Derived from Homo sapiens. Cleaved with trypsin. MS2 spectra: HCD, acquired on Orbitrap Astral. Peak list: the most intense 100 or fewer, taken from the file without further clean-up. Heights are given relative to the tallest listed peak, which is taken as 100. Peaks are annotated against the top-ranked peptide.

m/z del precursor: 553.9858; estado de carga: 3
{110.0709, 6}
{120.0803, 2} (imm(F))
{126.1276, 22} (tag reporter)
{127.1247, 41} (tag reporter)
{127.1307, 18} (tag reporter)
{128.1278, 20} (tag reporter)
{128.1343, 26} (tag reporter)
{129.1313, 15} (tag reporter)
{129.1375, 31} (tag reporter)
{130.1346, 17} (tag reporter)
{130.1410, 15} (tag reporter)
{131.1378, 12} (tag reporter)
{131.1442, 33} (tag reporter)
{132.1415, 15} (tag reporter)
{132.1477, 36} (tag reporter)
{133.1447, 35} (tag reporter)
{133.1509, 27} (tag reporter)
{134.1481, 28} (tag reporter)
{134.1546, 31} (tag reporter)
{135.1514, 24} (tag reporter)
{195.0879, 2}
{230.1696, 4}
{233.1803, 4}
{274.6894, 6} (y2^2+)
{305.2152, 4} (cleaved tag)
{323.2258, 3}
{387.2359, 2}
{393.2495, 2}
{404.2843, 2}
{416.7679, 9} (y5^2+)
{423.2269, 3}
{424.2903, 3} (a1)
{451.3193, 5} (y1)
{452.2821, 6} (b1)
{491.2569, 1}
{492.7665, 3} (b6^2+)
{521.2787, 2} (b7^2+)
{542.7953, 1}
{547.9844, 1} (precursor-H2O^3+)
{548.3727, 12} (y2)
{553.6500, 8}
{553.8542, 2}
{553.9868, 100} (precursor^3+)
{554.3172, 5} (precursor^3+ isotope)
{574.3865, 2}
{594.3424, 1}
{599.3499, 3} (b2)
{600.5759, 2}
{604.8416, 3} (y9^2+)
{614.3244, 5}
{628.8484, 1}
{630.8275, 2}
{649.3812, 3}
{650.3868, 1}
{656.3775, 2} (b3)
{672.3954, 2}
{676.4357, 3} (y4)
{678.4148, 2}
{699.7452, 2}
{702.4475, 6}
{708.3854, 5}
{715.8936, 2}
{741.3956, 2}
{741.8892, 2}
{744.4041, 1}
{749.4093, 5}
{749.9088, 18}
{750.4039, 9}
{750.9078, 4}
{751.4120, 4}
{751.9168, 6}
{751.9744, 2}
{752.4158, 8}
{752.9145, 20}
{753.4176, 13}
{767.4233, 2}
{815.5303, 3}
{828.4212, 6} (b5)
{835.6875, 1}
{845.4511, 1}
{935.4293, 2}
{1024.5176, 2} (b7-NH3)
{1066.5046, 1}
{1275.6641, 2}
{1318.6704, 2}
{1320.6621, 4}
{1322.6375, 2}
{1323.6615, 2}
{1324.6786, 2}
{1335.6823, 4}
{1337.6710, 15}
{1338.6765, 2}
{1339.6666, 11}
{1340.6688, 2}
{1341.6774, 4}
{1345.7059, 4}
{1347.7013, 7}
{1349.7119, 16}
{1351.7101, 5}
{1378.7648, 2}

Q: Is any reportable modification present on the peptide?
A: The answer is yes: a TMTpro tag on the N-terminus and a TMTpro tag on K10.

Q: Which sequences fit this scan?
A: (tmtpro)-FFGGDRGAPK(tmtpro) - high

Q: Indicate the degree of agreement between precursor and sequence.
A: -2.0 ppm, based on a calculated m/z of 553.9869.